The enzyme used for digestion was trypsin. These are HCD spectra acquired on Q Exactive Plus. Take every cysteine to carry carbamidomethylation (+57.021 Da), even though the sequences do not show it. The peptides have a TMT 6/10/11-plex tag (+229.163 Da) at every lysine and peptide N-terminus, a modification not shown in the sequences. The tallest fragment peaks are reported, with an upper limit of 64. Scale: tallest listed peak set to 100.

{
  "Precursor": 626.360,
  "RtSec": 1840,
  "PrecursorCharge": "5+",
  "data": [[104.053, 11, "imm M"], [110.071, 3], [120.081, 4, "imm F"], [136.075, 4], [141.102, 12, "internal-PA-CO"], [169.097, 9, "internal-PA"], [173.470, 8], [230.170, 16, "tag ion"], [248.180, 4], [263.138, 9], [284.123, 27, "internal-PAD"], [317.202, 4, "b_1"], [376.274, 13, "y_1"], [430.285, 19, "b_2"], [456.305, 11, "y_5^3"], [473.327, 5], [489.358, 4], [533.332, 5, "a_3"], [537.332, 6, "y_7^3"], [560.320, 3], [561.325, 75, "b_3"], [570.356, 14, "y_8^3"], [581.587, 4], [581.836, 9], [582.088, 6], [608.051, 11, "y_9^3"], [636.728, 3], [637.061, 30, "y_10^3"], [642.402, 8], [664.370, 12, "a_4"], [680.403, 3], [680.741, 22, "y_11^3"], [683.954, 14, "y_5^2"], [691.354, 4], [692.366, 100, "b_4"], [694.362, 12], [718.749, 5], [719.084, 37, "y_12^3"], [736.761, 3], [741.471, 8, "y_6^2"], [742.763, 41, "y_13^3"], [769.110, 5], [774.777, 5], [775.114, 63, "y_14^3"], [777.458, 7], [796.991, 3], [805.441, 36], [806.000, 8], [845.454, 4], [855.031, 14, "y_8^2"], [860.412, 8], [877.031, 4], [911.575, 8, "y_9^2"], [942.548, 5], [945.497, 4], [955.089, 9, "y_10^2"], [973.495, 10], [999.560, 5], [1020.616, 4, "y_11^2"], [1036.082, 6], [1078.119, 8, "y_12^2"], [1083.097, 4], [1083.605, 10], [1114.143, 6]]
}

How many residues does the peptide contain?
19 residues.

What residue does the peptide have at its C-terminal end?
Lysine, written K.

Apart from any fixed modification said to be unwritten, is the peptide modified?
None to report.

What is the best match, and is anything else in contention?
* SLMMLPADMSLVQDKEFKK, firm, 99%

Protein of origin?
Peroxidase (CTHT_0054130, G0SBM7, Chaetomium thermophilum), residues 293 to 311.